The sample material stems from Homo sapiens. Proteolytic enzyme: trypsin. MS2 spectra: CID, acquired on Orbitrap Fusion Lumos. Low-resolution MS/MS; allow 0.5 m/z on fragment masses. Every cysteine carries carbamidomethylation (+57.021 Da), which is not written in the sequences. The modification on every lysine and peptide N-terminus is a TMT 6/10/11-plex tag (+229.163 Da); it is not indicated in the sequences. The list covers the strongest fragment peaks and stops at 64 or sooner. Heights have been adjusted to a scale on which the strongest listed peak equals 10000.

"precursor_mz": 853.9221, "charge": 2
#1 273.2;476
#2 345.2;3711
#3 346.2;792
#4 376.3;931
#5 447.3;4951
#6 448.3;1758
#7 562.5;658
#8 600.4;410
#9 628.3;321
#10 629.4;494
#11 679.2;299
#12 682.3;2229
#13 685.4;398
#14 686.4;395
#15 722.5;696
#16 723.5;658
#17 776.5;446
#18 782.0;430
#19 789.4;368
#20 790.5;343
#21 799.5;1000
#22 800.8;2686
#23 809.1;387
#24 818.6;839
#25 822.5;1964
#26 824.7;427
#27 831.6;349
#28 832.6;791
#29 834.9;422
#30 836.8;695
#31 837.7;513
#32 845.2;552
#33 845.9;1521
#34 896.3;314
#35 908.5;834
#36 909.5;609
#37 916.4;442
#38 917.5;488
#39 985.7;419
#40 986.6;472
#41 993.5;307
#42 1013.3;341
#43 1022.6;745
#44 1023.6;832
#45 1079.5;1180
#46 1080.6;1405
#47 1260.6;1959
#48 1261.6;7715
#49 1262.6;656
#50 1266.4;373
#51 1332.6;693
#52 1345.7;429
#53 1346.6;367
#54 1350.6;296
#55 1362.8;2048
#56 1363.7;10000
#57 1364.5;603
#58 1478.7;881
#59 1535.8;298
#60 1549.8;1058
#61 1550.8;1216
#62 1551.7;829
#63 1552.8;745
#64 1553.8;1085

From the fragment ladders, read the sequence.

In neutral form, the 2+ precursor at m/z 853.9221 has a mass of 1705.830 Da.

y ladder as read from the C-terminus, with water plus a proton (19.018) as the base:
y1 376.3: +357.3 = K(+229.16)
y2 447.3: +71.0 = A
y3 562.5: +115.2 = D
y4 722.5: +160.0 = C(+57.02)
y5 908.5: +186.0 = W
y6 1022.6: +114.1 = N
y7 1079.5: +56.9 = G
y9 1362.8: +283.3 = a gap that could be P + W
Between the last y ion and the whole peptide (MH+): 344.0 = D with the terminal +229.16

b series read N-terminus first; origin at a proton (1.007):
b1 345.2: +344.2 = D with the terminal +229.16
b3 628.3: +283.1 = a gap that could be P + W
b4 685.4: +57.1 = G
b5 799.5: +114.1 = N
b ion 1260.6: +461.1 = a gap, not read here
Last b ion to MH+ minus water: 428.2 = a gap that could be A + K(+229.16)

Together the steps give D[283.1]GNWCDAK, with each open stretch written as its mass.

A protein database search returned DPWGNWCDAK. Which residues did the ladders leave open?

Gap 283.1 -> PW (283.132)
The whole peptide comes to 1705.829 Da, against 1705.830 measured.

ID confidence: confident
Peaks accounted for: {"345.2": "b1", "376.3": "y1", "447.3": "y2", "448.3": "y2+i", "562.5": "y3", "600.4": "a3", "628.3": "b3", "682.3": "y9(2+)", "685.4": "b4", "722.5": "y4", "799.5": "b5", "845.9": "precursor-17(2+)", "908.5": "y5", "909.5": "y5+i", "1022.6": "y6", "1079.5": "y7", "1260.6": "b8", "1345.7": "y9-17", "1346.6": "y9-17+i", "1362.8": "y9"}